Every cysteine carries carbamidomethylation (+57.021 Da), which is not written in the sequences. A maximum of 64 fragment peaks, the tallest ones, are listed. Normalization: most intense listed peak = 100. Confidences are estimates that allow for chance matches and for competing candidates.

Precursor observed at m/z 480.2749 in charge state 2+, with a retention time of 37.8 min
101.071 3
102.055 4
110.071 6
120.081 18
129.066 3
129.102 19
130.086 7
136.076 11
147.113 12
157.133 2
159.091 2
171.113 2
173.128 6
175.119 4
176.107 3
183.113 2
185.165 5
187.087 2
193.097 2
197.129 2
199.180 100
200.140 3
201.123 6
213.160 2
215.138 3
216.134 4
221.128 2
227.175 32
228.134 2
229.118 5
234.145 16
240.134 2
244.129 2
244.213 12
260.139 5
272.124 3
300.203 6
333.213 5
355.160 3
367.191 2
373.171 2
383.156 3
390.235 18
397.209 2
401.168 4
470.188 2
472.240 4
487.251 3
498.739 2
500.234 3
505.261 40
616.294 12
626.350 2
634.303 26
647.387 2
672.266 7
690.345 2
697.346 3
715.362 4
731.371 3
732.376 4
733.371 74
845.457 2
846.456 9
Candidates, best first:
1) LIVEN(+0.98)GVSK | very strong
Modified residues: deamidation on N5
Monoisotopic mass: 958.5335 Da
Bond coverage: 8 of 8
Precursor neutral mass: 958.535 Da
Order taken from the database: none
Peak assignments:
m/z 147.113: y1
m/z 234.145: y2
m/z 333.213: y3
m/z 390.235: y4
m/z 505.261: y5
m/z 634.303: y6
m/z 733.371: y7
m/z 367.191: y7(2+)
m/z 846.456: y8
m/z 227.175: b2
m/z 129.102: y1-H2O
m/z 130.086: y1-NH3
m/z 216.134: y2-H2O
m/z 487.251: y5-H2O
m/z 244.129: y5-H2O(2+)
m/z 616.294: y6-H2O
m/z 715.362: y7-H2O
m/z 199.180: a2
m/z 185.165: internal IV-CO
m/z 201.123: internal VE-CO
m/z 213.160: internal IV
m/z 229.118: internal VE
m/z 272.124: internal N(+0.98)GV
m/z 401.168: internal VEN(+0.98)G
m/z 102.055: imm. E

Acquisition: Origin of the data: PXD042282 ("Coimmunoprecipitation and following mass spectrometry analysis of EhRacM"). The sample derives from Entamoeba histolytica HM-1:IMSS. Sample details: strain: HM-1:IMSS; material: trophozoites; genotype: empty vector (pEhEx-HA mock); treatment: DSP crosslinking; medium: BIS medium; extract: anti-HA co-immunoprecipitation eluate. Cleaved with trypsin. Instrument of acquisition: Orbitrap Fusion Lumos.